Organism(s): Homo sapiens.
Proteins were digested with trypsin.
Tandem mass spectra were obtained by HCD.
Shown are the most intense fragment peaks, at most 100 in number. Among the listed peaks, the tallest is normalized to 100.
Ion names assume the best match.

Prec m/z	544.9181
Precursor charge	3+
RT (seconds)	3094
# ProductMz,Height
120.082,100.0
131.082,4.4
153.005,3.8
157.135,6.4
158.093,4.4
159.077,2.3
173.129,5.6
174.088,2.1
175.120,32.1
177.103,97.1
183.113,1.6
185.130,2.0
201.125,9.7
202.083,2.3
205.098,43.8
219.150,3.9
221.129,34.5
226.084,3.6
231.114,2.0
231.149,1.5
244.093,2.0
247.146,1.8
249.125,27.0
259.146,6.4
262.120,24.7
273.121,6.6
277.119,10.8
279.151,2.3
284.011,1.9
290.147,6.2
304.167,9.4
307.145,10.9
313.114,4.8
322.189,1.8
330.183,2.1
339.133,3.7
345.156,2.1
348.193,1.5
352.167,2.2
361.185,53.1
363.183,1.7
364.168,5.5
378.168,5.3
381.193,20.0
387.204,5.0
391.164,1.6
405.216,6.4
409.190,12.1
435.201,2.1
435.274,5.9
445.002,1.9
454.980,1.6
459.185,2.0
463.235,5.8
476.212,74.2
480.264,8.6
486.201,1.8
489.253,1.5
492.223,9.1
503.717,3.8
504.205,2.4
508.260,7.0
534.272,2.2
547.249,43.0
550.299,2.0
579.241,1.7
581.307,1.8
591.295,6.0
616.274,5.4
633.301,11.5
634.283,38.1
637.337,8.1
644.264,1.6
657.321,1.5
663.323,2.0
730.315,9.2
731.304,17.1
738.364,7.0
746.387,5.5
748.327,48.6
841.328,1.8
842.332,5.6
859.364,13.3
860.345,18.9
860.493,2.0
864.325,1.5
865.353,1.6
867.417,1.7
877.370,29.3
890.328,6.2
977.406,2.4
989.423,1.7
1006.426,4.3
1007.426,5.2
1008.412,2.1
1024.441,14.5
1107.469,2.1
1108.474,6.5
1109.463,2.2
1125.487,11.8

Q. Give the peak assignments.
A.
- 175.120: y1
- 290.147: y2
- 361.185: y3
- 476.212: y4
- 547.249: y5
- 634.283: y6
- 748.327: y7
- 877.370: y8
- 1024.441: y9
- 1125.487: y10
- 205.098: b2
- 262.120: b3
- 409.190: b4
- 508.260: b5
- 158.093: y1-NH3
- 273.121: y2-NH3
- 459.185: y4-NH3
- 616.274: y6-H2O
- 730.315: y7-H2O
- 731.304: y7-NH3
- 859.364: y8-H2O
- 860.345: y8-NH3
- 1006.426: y9-H2O
- 503.717: y9-H2O 2+
- 504.205: y9-NH3 2+
- 1107.469: y10-H2O
- 591.295: b6-H2O
- 738.364: b7-H2O
- 867.417: b8-H2O
- 177.103: a2
- 381.193: a4
- 480.264: a5
- 131.082: internal SA-CO
- 159.077: internal SA
- 173.129: internal VT-CO
- 174.088: internal NS-CO
- 183.113: internal VT-H2O
- 201.125: internal VT
- 202.083: internal NS
- 219.150: internal FV-CO
- 221.129: internal TF-CO
- 226.084: internal EN-H2O
- 231.114: internal TF-H2O
- 244.093: internal EN
- 247.146: internal FV
- 249.125: internal TF
- 277.119: internal FE
- 304.167: internal GFV
- 330.183: internal FVT-H2O
- 348.193: internal FVT
- 352.167: internal FGF
- 378.168: internal TFE
- 391.164: internal FEN
- 405.216: internal GFVT
- 120.082: immonium F
- 1007.426: y9-H2O isotope

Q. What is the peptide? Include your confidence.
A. GFGFVTFENSADADR, confident, 99%

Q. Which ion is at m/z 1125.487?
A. m/z 1125.487, ion y10, the last 10 residues (TFENSADADR), charge 1+.

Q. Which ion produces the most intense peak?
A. Peak m/z 120.082 -> immonium F: the immonium ion of phenylalanine.

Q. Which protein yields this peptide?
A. RNA binding protein fox-1 homolog 1 (RBFOX1, Q9NWB1), residues 157 to 171 (other genes whose proteins hold it: 1).

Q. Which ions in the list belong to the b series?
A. b2, b3, b4 and b5.